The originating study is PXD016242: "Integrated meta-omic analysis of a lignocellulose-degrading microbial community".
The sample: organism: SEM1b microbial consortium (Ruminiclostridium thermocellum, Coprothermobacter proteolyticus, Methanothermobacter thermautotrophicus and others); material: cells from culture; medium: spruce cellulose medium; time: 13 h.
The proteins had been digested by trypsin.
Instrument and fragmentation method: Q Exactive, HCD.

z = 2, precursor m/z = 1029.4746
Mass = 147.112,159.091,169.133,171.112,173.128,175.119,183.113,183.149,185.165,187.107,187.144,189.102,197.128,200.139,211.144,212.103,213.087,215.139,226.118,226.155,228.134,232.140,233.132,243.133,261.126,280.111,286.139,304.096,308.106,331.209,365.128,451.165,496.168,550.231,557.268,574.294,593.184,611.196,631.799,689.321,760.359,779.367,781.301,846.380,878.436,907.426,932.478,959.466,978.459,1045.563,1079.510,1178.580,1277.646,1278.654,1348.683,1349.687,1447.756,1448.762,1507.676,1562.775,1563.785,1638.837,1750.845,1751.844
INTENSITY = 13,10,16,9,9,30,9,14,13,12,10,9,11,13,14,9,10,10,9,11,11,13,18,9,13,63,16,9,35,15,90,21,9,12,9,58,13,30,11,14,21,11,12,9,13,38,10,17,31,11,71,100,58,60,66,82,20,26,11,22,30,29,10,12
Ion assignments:
| m/z | ion |
|---|---|
| 175.119 | y1+ |
| 232.140 | y2+ |
| 331.209 | y3+ |
| 574.294 | y5+ |
| 689.321 | y6+ |
| 760.359 | y7+ |
| 907.426 | y8+ |
| 978.459 | y9+ |
| 1079.510 | y10+ |
| 1178.580 | y11+ |
| 1277.646 | y12+ |
| 1348.683 | y13+ |
| 1447.756 | y14+ |
| 1562.775 | y15+ |
| 1750.845 | y17+ |
| 308.106 | b2+ |
| 365.128 | b3+ |
| 496.168 | b4+ |
| 611.196 | b5+ |
| 781.301 | b7+ |
| 557.268 | y5-NH3+ |
| 593.184 | b5-H2O+ |
| 280.111 | a2+ |
| 171.112 | internal-VA |
| 286.139 | internal-DVA |
| 304.096 | internal-GMD |
| 451.165 | internal-FGMD |
| 1278.654 | y12+ isotope |
| 1349.687 | y13+ isotope |
| 1448.762 | y14+ isotope |
| 1563.785 | y15+ isotope |
| 1751.844 | y17+ isotope |
ID: C[Carbamidomethyl]FGMDVAVVTAFADNEVGR
Reliability: high, 99%
PTMs: carbamidomethylation on C1 | Monoisotopic mass: 2056.9346 Da | Precursor mass error: +0.0 ppm | Matched intensity: 74% | Backbone bonds with an ion: 16 of 18 | Protein: PfkB domain protein (Cst_c08190, L7VMX6) | Taxon: Thermoclostridium stercorarium